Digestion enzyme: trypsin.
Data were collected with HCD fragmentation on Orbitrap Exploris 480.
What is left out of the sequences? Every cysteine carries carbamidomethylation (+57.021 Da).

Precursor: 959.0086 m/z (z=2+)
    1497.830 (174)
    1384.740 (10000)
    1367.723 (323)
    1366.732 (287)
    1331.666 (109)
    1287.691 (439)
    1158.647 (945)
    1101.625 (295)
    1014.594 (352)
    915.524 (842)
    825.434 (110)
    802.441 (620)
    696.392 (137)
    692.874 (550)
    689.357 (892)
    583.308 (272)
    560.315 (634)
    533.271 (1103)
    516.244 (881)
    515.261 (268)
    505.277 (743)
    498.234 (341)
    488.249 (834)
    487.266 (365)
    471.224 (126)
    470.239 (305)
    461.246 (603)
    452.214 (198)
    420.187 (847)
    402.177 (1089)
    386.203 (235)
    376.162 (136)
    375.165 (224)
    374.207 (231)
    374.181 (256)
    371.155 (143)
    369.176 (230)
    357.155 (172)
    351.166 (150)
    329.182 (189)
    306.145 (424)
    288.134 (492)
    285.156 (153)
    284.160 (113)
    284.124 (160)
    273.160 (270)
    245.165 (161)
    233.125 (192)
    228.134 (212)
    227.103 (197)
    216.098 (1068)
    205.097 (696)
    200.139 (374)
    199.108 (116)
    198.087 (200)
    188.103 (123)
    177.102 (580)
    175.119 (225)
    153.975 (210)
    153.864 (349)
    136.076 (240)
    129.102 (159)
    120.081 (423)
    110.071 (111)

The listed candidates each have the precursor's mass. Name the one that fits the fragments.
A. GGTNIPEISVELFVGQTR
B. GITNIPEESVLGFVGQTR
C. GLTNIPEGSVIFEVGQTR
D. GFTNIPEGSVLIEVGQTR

The answer is D. Matched fragment ions of the b and y series: 4 for A, 4 for B, 5 for C and 17 for D.

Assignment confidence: 99%
Peaks accounted for:
y1	175.12
y4	461.25
y5	560.32
y6	689.36
y7	802.44
y8	915.52
y9	1014.59
y10	1101.63
y11	1158.65
y12	1287.69
y13	1384.74
y13++	692.87
y14	1497.83
b2	205.10
b3	306.15
b4	420.19
b5	533.27
y13-H2O	1366.73
y13-NH3	1367.72
b3-H2O	288.13
b4-H2O	402.18
b5-H2O	515.26
b5-NH3	516.24
a2	177.10
a5	505.28
int(TN-CO)	188.10
int(TN-H2O)	198.09
int(PE-CO)	199.11
int(NI-CO)	200.14
int(TN)	216.10
int(PE)	227.10
int(NI)	228.13
int(PEG)	284.12
int(VGQ)	285.16
int(TNI)	329.18
int(PEGS)	371.16
int(VGQT)	386.20
int(PEGSVL)	583.31
imm. F	120.08